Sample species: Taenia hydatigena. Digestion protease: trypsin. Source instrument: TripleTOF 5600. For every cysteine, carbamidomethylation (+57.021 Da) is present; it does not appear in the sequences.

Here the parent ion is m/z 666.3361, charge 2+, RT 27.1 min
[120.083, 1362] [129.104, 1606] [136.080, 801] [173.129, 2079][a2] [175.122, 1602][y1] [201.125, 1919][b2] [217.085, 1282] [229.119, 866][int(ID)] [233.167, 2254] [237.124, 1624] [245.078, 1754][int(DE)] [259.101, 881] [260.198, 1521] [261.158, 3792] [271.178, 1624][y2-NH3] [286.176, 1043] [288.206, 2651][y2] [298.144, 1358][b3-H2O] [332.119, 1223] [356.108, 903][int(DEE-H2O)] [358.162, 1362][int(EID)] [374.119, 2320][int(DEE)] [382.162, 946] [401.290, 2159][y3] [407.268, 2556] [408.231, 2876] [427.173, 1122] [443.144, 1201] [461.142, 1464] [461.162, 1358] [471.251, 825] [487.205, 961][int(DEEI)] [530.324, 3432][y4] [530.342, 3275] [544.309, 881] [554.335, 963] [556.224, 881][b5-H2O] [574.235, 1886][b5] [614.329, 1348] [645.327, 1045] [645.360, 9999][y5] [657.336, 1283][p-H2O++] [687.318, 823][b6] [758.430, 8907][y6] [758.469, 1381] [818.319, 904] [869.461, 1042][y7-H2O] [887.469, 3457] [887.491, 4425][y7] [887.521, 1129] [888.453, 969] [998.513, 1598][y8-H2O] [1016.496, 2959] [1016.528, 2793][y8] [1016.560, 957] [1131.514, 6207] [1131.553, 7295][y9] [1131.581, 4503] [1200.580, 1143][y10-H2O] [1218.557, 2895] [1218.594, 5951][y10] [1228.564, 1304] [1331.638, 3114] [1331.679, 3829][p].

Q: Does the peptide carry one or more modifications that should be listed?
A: No, there is none to report.

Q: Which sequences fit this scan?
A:
* LSDEEIDEIIR (near certain)